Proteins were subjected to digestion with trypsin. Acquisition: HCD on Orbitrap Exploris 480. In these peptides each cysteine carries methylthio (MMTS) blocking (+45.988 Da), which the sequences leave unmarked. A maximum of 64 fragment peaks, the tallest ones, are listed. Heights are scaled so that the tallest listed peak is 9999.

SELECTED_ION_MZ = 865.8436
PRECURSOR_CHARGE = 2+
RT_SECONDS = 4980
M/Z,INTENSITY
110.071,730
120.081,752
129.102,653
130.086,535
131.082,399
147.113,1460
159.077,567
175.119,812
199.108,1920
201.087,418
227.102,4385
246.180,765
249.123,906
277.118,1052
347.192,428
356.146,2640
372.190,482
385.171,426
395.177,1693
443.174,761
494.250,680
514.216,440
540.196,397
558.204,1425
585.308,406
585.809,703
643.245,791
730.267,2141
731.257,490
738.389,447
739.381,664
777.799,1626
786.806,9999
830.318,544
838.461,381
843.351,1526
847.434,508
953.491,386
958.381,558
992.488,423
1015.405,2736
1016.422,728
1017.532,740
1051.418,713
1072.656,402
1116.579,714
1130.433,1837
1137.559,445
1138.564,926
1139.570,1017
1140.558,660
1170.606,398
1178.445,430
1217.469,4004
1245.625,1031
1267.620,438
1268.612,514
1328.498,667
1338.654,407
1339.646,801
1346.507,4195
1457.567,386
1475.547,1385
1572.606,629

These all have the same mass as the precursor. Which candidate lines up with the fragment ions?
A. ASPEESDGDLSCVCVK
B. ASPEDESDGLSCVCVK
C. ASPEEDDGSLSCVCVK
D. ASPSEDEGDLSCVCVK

Option A. Matched ions (b and y): 19 for A, 15 for B, 16 for C and 14 for D.

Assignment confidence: 99%
Fragment matches: {"147.11": "y1", "246.18": "y2", "395.18": "y3", "494.25": "y4", "643.25": "y5", "730.27": "y6", "843.35": "y7", "958.38": "y8", "1015.41": "y9", "1130.43": "y10", "1217.47": "y11", "1346.51": "y12", "1475.55": "y13", "1572.61": "y14", "786.81": "y14++", "830.32": "y15++", "159.08": "b2", "385.17": "b4", "514.22": "b5", "129.10": "y1-H2O", "130.09": "y1-NH3", "1328.50": "y12-H2O", "777.80": "y14-H2O++", "131.08": "a2", "199.11": "int. PE-CO", "227.10": "int. PE", "356.15": "int. PEE", "443.17": "int. SPEE", "558.20": "int. PEESD"}